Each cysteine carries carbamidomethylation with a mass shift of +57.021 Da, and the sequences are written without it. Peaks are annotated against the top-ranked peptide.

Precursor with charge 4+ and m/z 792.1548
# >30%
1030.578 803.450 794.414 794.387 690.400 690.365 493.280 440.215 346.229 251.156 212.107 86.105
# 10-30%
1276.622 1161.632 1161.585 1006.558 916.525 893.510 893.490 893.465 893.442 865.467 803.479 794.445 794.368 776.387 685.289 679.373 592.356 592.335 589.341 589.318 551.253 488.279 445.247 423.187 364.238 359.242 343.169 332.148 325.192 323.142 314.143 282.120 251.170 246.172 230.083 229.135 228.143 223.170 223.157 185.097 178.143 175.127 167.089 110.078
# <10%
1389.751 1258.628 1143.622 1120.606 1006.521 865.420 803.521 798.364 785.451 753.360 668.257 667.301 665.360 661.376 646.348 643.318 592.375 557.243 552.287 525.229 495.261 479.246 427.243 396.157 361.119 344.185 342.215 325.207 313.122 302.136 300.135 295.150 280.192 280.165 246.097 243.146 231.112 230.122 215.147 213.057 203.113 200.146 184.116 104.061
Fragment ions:
mz,ion
359.242,y3+
488.279,y4+
589.341,y5+
690.365,y6+
803.450,y7+
1030.578,y9+
1161.632,y10+
1389.751,y12+
364.238,b3+
493.280,b4+
592.335,b5+
679.373,b6+
794.414,b7+
893.465,b8+
1006.558,b9+
1120.606,b10+
228.143,y2-H2O+
342.215,y3-NH3+
785.451,y7-H2O+
1143.622,y10-H2O+
1258.628,y11-H2O+
346.229,b3-H2O+
661.376,b6-H2O+
776.387,b7-H2O+
552.287,b10-NH3++
223.157,a2+
302.136,int. VSD
332.148,int. TTE
344.185,int. TEI
361.119,int. DMN
440.215,int. PNLD
Best match: HLIEVSDVINDTTQPNLDMNLLTTEIAR, probability 99%
Modifications: none
Chemical formula: C135H225N37O48S
Monoisotopic mass: 3164.6023 Da
Precursor mass error: -3.9 ppm
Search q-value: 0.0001
Measured neutral mass: 3164.590 Da

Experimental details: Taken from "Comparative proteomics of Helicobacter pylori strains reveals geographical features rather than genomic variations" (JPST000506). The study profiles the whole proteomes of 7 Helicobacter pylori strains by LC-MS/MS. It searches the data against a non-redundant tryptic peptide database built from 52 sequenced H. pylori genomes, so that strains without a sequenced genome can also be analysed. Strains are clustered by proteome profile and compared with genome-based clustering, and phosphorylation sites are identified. The sample: organism: Helicobacter pylori. The digestion used trypsin.